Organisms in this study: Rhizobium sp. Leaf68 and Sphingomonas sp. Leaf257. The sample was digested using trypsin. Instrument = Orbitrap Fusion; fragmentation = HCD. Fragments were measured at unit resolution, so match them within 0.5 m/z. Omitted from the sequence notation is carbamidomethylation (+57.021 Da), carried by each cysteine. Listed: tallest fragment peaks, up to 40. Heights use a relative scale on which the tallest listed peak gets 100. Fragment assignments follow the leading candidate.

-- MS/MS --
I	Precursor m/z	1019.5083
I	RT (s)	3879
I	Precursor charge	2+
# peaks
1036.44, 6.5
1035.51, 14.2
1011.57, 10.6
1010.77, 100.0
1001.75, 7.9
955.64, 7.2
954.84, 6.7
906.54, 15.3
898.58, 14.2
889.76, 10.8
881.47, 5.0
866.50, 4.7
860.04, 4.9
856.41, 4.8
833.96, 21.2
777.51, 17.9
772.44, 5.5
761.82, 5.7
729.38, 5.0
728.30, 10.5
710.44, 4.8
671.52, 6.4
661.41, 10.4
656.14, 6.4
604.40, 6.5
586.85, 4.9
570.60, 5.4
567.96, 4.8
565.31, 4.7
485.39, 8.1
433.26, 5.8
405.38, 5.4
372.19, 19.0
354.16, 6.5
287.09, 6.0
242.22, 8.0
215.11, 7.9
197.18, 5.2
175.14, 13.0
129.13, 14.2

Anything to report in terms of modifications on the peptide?
None.

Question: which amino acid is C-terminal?
That is arginine (R).

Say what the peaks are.
y1 +R at 175.14, y3 +MV at 405.38, y5 +AQ at 604.40, y6 +G at 661.41, y8 +NM at 906.54, y9 +E at 1035.51, y13(2+) at 777.51, y14(2+) +L at 833.96, y15(2+) +E at 898.58, b3 +EIE at 372.19, b4 +L at 485.39, b6 +KD at 728.30, b7 +K at 856.41, y15-H2O(2+) at 889.76, b3-H2O at 354.16, b6-H2O at 710.44, a2 at 215.11, precursor-H2O(2+) at 1010.77, b6 M+1 at 729.38, y9 M+1 at 1036.44

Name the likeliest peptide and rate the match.
1. EIELKDKFENMGAQMVR [near certain, 99%]

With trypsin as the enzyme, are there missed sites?
2 altogether: after K5 and K7.

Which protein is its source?
Chaperonin GroEL (groL, A0ABU5LUD5, Sphingomonas sanguinis), residues 59 to 75 (shared; other genes: 1).

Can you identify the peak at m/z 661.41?
Identity of m/z 661.41: y6 - the last 6 residues (GAQMVR), charge 1+.